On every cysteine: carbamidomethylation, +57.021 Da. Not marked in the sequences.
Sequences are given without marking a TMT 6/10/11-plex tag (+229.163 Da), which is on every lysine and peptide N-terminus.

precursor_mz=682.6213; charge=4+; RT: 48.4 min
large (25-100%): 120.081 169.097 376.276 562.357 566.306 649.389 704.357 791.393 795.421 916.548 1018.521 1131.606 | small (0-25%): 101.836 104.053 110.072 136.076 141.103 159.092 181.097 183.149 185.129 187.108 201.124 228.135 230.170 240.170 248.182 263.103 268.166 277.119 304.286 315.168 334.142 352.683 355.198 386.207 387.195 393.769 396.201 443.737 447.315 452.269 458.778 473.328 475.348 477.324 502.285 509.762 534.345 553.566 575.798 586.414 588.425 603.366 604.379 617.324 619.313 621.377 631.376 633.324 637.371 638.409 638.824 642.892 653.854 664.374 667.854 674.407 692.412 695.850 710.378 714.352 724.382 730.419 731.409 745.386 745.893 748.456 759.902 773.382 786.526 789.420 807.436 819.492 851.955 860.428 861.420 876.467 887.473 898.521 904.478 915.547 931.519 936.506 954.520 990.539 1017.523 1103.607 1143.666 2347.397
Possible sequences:
- AANMIPAHDSPLAALAFDASGTK	0.99
Modified residues: only the fixed ones
Molecular formula: C115[13C]8H197N29[15N]2O36S
Matched intensity: 33%
Source protein: WD repeat domain phosphoinositide-interacting protein 2 (Wipi2, Q6AY57)
Protein positions: 176-198
Protein's organism: Rattus norvegicus
Peak identities:
m/z 104.053: immonium M
m/z 110.072: immonium H
m/z 120.081: immonium F
m/z 230.170: whole tag
m/z 334.142: int AFD
m/z 376.276: y1
m/z 477.324: y2
m/z 534.345: y3
m/z 575.798: b9(2+)
m/z 603.366: y4-H2O
m/z 617.324: b4
m/z 619.313: b10(2+)
m/z 621.377: y4
m/z 674.407: y5-H2O
m/z 692.412: y5
m/z 724.382: b12(2+)
m/z 730.419: b5
m/z 759.902: b13(2+)
m/z 795.421: b14(2+)
m/z 807.436: y6
m/z 851.955: b15(2+)
m/z 887.473: b16(2+)
m/z 936.506: y7-H2O
m/z 954.520: y7
m/z 1018.521: b18(2+)

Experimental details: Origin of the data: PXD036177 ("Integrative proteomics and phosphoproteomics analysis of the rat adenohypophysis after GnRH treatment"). Sample species: Rattus norvegicus. Recorded for this sample: material: adenohypophysis; multiplexed conditions: negative control and GnRH (gonadorelin) treated. Digestion of the proteins employed trypsin. Which instrument and fragmentation? Q Exactive HF and HCD.